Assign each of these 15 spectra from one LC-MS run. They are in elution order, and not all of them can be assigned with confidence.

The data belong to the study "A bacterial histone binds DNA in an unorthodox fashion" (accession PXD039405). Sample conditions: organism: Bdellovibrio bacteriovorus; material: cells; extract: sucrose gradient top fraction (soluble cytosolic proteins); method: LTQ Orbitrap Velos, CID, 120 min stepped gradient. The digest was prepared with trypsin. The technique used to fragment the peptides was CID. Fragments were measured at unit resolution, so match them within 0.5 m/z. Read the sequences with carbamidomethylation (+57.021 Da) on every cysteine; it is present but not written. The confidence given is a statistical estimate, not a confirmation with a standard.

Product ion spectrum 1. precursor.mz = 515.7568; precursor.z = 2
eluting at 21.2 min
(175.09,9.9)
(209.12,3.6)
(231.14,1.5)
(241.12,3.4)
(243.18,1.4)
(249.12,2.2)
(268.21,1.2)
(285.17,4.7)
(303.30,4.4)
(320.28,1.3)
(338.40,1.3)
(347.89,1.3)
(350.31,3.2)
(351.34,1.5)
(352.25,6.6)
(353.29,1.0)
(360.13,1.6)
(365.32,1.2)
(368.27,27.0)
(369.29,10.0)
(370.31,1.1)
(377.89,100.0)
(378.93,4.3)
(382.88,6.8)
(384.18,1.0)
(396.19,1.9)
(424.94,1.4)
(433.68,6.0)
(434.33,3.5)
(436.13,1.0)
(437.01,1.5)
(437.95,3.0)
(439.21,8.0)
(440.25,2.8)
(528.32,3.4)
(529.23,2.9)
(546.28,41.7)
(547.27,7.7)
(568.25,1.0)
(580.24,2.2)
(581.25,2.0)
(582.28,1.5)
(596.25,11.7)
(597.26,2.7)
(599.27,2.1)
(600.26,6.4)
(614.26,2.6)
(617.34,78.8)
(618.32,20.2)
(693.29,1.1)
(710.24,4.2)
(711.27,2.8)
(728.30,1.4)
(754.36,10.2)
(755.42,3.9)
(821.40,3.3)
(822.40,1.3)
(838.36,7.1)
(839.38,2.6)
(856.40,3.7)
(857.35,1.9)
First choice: EFHAENKR, 0.95
Interpreted peaks:
y1 +R 175.09
y2 +K 303.30
y4 +EN 546.28
y5 +A 617.34
y6 +H 754.36
y6^2 377.89
b5 614.26
b7 +NK 856.40
y2-H2O 285.17
y4-H2O 528.32
y5-H2O 599.27
y5-NH3 600.26
b5-H2O 596.25
b6-H2O 710.24
b7-H2O 838.36
a2 249.12
y4 isotope 547.27
b5-H2O isotope 597.26
y5 isotope 618.32
y6 isotope 755.42
b7 isotope 857.35

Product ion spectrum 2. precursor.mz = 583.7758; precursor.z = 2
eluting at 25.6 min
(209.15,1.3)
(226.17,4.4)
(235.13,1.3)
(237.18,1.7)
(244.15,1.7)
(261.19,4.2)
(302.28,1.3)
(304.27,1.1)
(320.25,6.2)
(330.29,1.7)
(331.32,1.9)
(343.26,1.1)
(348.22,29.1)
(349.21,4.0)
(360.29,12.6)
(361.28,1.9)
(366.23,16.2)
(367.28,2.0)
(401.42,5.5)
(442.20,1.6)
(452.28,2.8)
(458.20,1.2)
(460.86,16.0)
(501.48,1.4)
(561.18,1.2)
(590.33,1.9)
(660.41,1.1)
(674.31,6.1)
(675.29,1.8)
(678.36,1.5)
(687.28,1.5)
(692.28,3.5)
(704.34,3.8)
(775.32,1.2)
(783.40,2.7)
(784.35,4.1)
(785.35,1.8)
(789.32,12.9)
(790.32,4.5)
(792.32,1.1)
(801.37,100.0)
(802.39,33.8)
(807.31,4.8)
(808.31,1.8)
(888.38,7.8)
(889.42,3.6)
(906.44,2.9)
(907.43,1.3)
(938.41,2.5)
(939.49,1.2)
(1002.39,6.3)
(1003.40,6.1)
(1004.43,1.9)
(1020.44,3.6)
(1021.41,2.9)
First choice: EVHPNDDVNK, 0.98
Interpreted peaks:
y2 +NK 261.19
y3 +V 360.29
y6 +NDD 704.34
y7 +P 801.37
y7^2 401.42
y8 +H 938.41
b3 +EVH 366.23
b6 +PND 692.28
b7 +D 807.31
b8 +V 906.44
b9 +N 1020.44
y7-H2O 783.40
y7-NH3 784.35
y8-H2O^2 460.86
b3-H2O 348.22
b6-H2O 674.31
b7-H2O 789.32
b8-H2O 888.38
b9-H2O 1002.39
y3 isotope 361.28
b3 isotope 367.28
y7-NH3 isotope 785.35
y7 isotope 802.39
b7 isotope 808.31
b8 isotope 907.43
y8 isotope 939.49
b9 isotope 1021.41

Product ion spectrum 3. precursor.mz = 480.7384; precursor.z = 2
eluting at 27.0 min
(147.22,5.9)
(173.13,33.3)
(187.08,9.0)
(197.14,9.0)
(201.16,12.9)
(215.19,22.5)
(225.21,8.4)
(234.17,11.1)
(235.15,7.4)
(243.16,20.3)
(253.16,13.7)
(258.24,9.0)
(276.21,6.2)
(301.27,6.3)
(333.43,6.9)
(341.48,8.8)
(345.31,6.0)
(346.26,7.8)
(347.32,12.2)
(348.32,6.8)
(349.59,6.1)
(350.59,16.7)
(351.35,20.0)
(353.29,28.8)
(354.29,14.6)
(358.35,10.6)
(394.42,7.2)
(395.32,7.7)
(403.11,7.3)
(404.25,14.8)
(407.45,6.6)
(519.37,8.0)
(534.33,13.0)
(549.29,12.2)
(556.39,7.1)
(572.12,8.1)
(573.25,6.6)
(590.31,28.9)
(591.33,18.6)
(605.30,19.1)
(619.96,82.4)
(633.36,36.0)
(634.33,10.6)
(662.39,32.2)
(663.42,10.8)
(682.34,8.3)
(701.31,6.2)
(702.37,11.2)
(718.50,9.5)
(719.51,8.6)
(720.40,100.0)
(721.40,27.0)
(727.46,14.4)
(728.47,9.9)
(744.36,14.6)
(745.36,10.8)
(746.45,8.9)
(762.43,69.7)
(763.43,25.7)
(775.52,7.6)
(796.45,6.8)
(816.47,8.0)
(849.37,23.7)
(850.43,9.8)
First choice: no confident match

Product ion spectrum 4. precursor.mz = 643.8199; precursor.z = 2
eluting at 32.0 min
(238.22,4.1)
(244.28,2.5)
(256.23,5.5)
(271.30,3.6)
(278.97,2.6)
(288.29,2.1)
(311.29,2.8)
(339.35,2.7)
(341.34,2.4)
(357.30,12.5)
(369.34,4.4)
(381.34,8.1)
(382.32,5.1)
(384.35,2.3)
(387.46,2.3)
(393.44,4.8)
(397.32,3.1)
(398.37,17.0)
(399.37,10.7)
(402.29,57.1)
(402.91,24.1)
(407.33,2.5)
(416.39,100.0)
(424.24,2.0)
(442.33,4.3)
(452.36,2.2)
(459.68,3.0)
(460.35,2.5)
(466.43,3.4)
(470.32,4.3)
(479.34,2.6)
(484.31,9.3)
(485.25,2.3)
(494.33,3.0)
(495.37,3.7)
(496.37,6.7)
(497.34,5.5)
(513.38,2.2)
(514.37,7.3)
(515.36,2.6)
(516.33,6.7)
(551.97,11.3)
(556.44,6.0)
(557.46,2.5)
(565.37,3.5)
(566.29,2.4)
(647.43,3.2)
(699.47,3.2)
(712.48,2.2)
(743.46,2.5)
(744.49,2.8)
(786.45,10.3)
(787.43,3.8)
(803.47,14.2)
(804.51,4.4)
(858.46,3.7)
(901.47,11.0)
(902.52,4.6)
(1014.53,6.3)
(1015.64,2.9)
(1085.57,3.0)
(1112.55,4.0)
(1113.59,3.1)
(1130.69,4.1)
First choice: SPALDSCPQRR, 0.95
Interpreted peaks:
y4 556.44
y6 +SC 803.47
y6^2 402.29
y8^2 +LD 516.33
y9^2 +A 551.97
b3 +SPA 256.23
b4 +L 369.34
b5 +D 484.31
b10 1112.55
y3-NH3 442.33
y5-NH3 699.47
y6-NH3 786.45
y7-NH3 901.47
y8-NH3 1014.53
y9-NH3 1085.57
b3-H2O 238.22
a4 341.34
b5 isotope 485.25
y4 isotope 557.46
y6-NH3 isotope 787.43
y6 isotope 804.51
y7-NH3 isotope 902.52
y8-NH3 isotope 1015.64
b10 isotope 1113.59

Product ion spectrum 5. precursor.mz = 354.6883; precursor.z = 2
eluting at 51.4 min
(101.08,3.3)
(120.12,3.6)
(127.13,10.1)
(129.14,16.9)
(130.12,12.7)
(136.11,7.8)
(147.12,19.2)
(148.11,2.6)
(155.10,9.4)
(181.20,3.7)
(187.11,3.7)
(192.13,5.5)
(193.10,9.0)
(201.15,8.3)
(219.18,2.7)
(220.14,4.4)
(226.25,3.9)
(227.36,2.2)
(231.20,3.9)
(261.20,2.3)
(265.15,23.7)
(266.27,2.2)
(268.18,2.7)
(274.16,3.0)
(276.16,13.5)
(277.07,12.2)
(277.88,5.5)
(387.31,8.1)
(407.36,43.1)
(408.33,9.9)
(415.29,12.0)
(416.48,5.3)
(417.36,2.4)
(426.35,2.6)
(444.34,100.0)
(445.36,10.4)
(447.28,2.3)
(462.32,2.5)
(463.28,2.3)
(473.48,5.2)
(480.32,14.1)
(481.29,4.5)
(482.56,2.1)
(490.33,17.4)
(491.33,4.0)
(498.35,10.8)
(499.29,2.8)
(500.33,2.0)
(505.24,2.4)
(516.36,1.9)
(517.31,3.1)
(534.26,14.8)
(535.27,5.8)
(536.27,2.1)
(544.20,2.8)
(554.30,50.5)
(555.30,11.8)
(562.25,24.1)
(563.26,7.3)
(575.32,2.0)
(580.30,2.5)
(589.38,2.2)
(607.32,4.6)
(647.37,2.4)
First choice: not identified

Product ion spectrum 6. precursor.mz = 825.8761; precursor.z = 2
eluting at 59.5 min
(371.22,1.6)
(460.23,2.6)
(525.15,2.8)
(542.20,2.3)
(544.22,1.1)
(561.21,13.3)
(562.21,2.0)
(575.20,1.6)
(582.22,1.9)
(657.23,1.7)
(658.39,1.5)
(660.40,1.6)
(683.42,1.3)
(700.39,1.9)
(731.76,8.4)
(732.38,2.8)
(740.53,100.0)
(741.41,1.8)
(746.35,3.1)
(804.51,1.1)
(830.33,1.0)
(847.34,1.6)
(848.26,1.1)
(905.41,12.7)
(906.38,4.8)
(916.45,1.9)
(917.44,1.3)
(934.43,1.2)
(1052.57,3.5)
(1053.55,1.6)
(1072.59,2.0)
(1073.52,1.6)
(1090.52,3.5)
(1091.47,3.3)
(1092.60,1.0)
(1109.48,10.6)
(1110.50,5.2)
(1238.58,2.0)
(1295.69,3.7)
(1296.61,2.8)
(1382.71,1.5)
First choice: no confident match

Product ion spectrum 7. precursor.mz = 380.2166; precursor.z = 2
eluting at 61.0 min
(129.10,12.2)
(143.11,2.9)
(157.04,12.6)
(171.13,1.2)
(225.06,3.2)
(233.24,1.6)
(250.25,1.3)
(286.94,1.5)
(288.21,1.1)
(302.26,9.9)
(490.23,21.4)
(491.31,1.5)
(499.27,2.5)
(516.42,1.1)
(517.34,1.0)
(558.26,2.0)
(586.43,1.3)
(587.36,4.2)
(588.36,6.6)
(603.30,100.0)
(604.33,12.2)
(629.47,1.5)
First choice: GVIDIDK, 0.55; alternatively none of these, 0.45
Interpreted peaks:
y4 490.23
y5 +I 603.30
y5^2 302.26
b2 +GV 157.04
a2 or y1-H2O 129.10
y4 isotope 491.31
y5 isotope 604.33

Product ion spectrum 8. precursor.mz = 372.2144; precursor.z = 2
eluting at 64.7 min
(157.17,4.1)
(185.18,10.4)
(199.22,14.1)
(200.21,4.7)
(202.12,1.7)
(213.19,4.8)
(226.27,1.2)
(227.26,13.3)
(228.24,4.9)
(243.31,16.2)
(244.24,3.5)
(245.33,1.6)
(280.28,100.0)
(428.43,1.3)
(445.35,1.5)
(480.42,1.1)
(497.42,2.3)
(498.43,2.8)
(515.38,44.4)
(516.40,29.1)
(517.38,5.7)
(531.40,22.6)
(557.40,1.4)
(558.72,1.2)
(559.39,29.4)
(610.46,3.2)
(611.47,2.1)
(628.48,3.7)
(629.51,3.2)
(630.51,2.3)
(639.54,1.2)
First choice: unknown

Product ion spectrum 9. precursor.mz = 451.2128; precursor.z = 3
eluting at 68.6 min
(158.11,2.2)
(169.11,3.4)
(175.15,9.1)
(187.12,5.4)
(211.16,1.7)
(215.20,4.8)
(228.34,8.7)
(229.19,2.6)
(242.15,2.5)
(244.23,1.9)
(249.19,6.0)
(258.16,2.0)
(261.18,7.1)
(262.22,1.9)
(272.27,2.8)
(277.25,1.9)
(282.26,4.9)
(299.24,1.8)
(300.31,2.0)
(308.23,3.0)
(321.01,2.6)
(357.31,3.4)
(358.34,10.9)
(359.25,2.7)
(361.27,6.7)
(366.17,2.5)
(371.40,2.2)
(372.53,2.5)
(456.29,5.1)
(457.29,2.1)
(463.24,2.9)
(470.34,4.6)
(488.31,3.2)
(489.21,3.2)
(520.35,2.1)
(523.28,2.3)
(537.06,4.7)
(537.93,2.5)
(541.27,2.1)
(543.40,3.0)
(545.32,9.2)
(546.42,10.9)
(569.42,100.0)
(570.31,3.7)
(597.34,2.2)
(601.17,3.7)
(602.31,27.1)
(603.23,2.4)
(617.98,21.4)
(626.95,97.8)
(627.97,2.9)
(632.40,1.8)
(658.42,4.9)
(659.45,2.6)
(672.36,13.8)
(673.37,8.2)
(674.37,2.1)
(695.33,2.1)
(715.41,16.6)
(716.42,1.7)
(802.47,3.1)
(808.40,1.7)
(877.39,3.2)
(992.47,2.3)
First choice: not identified

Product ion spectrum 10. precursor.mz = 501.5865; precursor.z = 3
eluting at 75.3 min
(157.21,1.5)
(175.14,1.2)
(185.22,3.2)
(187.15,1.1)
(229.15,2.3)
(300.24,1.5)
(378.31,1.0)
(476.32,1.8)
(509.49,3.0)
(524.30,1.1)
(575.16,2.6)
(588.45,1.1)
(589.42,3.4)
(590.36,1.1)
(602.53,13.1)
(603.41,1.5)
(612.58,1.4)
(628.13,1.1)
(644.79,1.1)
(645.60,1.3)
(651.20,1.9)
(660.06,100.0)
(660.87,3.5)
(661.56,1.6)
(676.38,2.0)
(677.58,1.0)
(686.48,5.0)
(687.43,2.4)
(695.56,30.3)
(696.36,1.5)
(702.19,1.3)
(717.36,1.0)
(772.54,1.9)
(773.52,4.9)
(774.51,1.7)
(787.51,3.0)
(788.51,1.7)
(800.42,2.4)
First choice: LADWM[+15.9949]DRNPAVAK, 0.90
Interpreted peaks:
y9^2 509.49
y10^2 +W 602.53
y11^2 +D 660.06
y12^2 +A 695.56
b2 +LA 185.22
y12-H2O^2 686.48

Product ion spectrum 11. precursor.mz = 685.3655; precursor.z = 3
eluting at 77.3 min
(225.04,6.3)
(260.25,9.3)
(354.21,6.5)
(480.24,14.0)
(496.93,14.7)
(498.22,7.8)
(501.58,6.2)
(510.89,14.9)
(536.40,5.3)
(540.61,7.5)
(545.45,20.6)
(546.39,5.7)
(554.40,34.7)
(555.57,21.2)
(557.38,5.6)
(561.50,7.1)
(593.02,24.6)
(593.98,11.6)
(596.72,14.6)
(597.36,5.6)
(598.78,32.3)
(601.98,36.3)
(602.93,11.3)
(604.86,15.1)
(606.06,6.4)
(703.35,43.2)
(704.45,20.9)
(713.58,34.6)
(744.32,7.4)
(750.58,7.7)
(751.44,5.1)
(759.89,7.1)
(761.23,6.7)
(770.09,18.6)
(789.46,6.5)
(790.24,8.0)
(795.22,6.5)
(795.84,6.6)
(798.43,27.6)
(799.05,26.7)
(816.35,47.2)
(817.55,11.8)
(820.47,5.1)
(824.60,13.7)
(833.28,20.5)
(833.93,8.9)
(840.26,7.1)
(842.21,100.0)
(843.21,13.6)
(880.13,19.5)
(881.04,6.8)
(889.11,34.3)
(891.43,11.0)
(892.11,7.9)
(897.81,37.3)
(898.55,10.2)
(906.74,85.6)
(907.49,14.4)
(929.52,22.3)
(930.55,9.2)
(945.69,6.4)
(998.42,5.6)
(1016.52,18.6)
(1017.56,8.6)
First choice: GLAM[+15.9949]SGFGPVTQIYIGGKNK, 0.50; alternatively none of these, 0.50
Interpreted peaks:
y9^2 510.89
y10^2 +T 561.50
y15^2 790.24
y17^2 +M[+15.9949]S 906.74
b18^2 897.81
y11-H2O^2 601.98
b9-H2O 816.35
b11-H2O 1016.52
b17-H2O^2 or y16-H2O^2 824.60
b17^2 or y16^2 833.28
b11-H2O isotope 1017.56

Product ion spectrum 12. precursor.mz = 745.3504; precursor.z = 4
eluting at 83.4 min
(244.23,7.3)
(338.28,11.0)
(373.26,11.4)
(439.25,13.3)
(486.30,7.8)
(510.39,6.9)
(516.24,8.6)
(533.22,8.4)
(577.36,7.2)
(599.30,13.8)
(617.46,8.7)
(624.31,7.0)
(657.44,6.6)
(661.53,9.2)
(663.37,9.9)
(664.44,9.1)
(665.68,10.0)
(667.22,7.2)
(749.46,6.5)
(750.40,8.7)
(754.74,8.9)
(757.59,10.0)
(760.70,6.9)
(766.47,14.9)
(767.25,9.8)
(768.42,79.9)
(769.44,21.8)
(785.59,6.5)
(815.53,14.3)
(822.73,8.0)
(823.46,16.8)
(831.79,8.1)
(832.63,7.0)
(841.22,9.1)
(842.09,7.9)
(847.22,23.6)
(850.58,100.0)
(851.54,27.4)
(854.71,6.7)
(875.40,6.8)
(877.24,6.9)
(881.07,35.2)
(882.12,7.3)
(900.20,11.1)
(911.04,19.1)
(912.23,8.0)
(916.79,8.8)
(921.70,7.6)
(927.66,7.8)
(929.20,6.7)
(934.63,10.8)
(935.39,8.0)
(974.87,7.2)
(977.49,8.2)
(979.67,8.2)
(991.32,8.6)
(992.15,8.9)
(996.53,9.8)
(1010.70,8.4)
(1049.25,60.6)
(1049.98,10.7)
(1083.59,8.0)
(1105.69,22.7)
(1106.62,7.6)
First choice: no peptide assigned

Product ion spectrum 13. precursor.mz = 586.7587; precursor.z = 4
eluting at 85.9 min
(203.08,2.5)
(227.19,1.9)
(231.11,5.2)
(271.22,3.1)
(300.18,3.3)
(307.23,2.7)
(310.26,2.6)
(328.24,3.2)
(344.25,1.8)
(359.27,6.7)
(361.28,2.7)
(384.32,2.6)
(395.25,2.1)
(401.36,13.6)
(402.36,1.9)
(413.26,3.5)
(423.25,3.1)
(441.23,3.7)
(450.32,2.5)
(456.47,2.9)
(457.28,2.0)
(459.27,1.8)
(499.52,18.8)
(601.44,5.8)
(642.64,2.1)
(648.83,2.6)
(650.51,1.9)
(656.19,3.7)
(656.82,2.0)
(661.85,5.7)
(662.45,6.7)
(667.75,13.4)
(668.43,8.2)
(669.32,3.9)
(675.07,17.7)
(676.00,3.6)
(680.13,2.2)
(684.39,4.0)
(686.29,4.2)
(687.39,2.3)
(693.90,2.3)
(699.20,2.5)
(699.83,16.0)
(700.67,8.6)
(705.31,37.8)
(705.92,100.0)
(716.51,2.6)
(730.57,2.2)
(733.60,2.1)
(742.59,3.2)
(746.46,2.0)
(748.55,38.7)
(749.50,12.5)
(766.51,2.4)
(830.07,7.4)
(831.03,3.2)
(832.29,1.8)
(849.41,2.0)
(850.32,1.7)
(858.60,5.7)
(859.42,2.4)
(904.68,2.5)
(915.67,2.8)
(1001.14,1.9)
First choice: TEIGNNGYFM[+15.9949]AYTHIGHDCK, 0.95
Interpreted peaks:
y2 +CK 307.23
y11^2 675.07
y12^3 +F 499.52
y13^2 +Y 830.07
y14^2 +G 858.60
y17^3 +GNN 667.75
y18^3 +I 705.31
b2 +TE 231.11
b7 686.29
b7-H2O 668.43
a2 203.08
b4 or y10^3 401.36
y12^2 or y19^3 748.55
b7 isotope 687.39

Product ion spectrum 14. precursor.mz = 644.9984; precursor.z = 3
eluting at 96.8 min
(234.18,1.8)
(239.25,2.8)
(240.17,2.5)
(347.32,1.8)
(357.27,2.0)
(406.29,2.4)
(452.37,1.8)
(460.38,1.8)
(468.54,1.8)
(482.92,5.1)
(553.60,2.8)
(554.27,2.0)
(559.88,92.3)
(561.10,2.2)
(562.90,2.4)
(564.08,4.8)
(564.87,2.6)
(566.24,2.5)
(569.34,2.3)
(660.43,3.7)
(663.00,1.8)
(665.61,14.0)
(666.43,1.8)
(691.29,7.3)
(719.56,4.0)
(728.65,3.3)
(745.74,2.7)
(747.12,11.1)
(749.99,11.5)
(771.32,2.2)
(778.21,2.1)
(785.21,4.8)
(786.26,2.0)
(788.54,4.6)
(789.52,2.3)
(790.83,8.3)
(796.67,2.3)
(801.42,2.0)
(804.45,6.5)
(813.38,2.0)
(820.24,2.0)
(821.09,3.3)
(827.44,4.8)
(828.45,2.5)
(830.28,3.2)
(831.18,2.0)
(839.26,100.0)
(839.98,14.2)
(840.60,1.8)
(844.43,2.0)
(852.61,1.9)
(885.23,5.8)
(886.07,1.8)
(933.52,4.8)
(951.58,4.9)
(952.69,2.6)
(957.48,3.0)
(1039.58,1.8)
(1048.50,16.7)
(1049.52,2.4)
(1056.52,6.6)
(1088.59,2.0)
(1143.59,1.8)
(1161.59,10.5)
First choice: QQPSYLQHYQSLIAEK, 0.98
Interpreted peaks:
y6 660.43
y7 +Q 788.54
y8 +Y 951.58
y9 +H 1088.59
y11^2 +LQ 665.61
y12^2 +Y 747.12
y13^2 +S 790.83
y14^2 +P 839.26
y14^3 559.88
b2-H2O 239.25
b7-H2O 827.44
y7 isotope 789.52
y8 isotope 952.69

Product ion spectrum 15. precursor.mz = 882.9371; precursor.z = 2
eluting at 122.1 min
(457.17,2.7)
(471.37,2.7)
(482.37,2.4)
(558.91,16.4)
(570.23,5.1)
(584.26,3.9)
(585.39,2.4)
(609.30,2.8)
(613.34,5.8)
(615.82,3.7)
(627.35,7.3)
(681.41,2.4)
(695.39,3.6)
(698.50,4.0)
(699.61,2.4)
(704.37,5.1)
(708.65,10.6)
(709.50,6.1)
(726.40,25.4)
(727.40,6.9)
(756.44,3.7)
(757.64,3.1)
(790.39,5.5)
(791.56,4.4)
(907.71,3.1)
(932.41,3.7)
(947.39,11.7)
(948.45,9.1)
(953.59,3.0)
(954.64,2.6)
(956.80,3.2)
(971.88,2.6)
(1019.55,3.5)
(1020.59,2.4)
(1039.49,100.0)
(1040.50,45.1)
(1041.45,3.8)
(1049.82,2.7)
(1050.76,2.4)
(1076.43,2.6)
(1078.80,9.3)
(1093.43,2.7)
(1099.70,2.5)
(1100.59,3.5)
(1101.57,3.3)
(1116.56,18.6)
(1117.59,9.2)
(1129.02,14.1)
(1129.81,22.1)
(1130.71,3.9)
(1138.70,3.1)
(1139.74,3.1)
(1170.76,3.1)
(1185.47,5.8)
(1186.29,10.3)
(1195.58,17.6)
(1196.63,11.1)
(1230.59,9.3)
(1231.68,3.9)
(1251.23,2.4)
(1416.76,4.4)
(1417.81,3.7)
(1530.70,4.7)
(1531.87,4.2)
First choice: IIEDVGVPWSMEYAR, 0.90
Interpreted peaks:
y6 756.44
y8 +PW 1039.49
y10 +GV 1195.58
b4 471.37
b5 +V 570.23
b6 +G 627.35
b7 +V 726.40
b6-H2O 609.30
b7 isotope 727.40
y8 isotope 1040.50
y10 isotope 1196.63